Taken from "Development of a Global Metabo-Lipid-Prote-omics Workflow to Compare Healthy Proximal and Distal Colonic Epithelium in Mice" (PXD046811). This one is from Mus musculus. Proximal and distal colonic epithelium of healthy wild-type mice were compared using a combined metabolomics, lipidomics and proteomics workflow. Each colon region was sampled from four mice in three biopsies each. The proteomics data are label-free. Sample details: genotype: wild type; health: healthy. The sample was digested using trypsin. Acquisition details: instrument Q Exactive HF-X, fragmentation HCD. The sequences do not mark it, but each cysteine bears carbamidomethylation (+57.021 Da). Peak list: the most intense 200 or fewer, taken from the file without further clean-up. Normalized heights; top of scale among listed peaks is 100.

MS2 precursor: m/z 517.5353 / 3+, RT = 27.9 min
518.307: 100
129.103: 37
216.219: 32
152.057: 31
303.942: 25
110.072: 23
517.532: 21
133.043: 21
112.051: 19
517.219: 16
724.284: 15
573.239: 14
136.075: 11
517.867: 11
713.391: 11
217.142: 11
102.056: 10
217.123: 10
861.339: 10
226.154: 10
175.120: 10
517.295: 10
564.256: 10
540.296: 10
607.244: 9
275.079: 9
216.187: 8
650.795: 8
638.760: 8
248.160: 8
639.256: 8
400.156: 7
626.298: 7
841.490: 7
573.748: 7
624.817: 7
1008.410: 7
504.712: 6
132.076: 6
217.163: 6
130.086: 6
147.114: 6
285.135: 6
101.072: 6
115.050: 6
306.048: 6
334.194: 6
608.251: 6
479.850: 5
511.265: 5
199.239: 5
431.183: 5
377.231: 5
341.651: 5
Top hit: GGCMHFHCTQCR (0.99)
Chemical formula: C60H91N23O18S4
Share of listed intensity explained: 28%
Cleavages seen: 8 of 11
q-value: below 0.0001
Observed mass: 1549.584 Da
Residues the ladder does not order: T9-C11
Fragment matches: immonium Q (101.072), immonium H (110.072), b2 (115.050), immonium C(cam) (133.043), y1 (175.120), b3 (275.079), y6++ (431.183), y7++ (504.712), prec+++ (517.532), prec+++ isotope (517.867), y4 (564.256), y8++ (573.239), y9++ (638.760), y9++ isotope (639.256), y5 (724.284), y6 (861.339), y7 (1008.410)